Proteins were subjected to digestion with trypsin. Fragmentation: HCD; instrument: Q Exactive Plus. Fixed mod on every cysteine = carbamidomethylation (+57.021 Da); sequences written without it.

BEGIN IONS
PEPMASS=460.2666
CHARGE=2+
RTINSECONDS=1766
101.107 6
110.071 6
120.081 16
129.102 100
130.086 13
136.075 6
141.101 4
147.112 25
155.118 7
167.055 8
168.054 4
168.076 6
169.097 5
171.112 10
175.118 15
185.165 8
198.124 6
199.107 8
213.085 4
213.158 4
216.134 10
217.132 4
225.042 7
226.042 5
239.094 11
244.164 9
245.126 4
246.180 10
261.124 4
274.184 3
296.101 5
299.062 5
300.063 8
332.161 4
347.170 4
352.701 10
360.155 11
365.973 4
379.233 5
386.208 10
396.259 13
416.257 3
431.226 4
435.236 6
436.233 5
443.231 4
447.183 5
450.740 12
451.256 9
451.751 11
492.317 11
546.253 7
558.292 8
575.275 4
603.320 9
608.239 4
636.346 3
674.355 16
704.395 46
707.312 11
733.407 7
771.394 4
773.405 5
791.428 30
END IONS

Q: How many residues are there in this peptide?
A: Its length is 8 residues.

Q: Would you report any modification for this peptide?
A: None.

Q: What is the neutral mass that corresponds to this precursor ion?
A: 918.519 Da, i.e. (m/z − 1.00728) × 2.

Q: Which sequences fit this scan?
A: KSPDFVVK
Conf.: confident

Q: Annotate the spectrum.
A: y1-H2O 129.102, y6 704.395, y7 791.428, y1 147.112, b6 674.355, F immonium 120.081, y1-NH3 130.086, precursor-NH3^2+ 451.751, internal PDF 360.155, y4 492.317, y6^2+ 352.701, y2 246.180, b2 216.134, precursor-H2O^2+ 451.256, b2-NH3 199.107, internal PDFVV 558.292, b2-H2O 198.124, a1 101.107, internal SPDF 447.183, b5 575.275

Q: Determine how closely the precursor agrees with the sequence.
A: Theoretical m/z = 460.2660, thus error = +1.3 ppm.

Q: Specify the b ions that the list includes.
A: b2, b5 and b6.

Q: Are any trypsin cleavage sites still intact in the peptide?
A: The sequence shows 1: after K1.